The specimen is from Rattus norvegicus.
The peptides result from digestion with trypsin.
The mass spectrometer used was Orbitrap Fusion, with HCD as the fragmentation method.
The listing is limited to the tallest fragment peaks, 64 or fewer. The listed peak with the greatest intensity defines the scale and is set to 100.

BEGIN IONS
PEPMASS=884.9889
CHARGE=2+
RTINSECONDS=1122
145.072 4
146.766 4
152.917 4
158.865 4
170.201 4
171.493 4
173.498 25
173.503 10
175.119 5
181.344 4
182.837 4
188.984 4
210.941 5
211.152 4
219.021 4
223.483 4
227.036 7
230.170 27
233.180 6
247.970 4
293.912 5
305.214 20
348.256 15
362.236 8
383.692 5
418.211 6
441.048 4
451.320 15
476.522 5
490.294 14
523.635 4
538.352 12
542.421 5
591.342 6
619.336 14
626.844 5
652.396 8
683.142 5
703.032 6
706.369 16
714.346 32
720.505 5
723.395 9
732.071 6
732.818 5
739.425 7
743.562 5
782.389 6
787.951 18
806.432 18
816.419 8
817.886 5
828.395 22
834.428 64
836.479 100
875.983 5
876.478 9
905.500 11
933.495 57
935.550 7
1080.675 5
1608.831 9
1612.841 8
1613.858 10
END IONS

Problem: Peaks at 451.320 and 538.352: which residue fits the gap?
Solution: Here the gap is 87.032, a match for serine (S) with its residue mass of 87.032.

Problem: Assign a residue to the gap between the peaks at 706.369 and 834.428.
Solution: The observed gap, 128.059, agrees with the residue mass of glutamine (Q), 128.059.

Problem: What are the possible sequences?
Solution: {"[TMTpro]-GQESQVPSNSK[TMTpro]": "very high, 99%"}

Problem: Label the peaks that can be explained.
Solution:
305.21	intact tag
362.24	b1+
451.32	y1+
490.29	b2+
538.35	y2+
591.34	a3+
619.34	b3+
652.40	y3+
706.37	b4+
739.43	y4+
806.43	a5+
816.42	b5-H2O+
834.43	b5+
836.48	y5+
875.98	prec-H2O++
876.48	prec-NH3++
905.50	a6+
933.50	b6+
935.55	y6+

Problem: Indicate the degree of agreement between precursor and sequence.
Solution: Calculated m/z 884.9879 implies an error of +1.1 ppm.